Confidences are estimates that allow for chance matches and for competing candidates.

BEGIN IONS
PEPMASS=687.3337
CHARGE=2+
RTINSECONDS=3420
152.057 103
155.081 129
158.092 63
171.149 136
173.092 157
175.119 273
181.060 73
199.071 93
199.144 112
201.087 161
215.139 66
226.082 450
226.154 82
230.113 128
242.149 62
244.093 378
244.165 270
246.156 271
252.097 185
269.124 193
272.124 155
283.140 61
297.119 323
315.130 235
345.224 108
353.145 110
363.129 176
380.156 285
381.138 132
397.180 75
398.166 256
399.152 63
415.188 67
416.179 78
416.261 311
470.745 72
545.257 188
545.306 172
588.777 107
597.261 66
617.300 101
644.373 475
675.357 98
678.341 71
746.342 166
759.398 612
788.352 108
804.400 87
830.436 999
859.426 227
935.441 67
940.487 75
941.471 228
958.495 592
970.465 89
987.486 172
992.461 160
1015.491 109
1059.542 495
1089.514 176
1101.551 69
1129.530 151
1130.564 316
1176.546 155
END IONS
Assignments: 155.081 = internal-AT-H2O | 158.092 = y1-NH3 | 173.092 = internal-AT | 175.119 = y1 | 201.087 = internal-EA | 226.082 = b2-H2O | 230.113 = internal-TQ | 242.149 = internal-AVA | 244.093 = b2 | 246.156 = y2 | 297.119 = b3-H2O | 315.130 = b3 | 345.224 = y3 | 398.166 = b4-H2O | 399.152 = b4-NH3 | 416.179 = b4 | 416.261 = y4 | 470.745 = y9-H2O²⁺ | 545.306 = y5 | 597.261 = b6-H2O | 644.373 = y6 | 759.398 = y7 | 830.436 = y8 | 940.487 = y9-H2O | 941.471 = y9-NH3 | 958.495 = y9 | 1059.542 = y10
Best hit: ENATQADVEAVAR
Estimated confidence: 99%
Modified residues: none; Chemical formula: C55H92N18O23; Theoretical neutral mass: 1372.6583 Da; Mass error: -3.9 ppm; Intensity explained: 59%; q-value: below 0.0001; Protein: ABC transporter, ATP-binding/permease protein (SPO2335, Q5LQZ7); Taxon: Ruegeria pomeroyi; Precursor neutral mass: 1372.653 Da; Residues the ladder does not order: E1-N2
Probably mixed in: VVSPGMESHLYR [z=2] - 199.144 = b2 | 675.357 = y5 | 804.400 = y6 | 935.441 = y7 | 992.461 = y8 | 1089.514 = y9 | 1176.546 = y10

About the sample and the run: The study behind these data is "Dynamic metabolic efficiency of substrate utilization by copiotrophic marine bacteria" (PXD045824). Species in the dataset: Alteromonas macleodii and Ruegeria pomeroyi DSS-3. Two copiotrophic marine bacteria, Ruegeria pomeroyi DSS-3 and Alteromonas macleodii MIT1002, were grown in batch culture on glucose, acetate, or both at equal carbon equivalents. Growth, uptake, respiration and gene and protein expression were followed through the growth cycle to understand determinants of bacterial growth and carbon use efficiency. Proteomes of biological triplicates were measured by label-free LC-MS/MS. Sample conditions: strain: DSS-3; material: cells; medium: glucose + acetate. Proteins were subjected to digestion with trypsin. The experiment used Orbitrap Fusion as its mass spectrometer.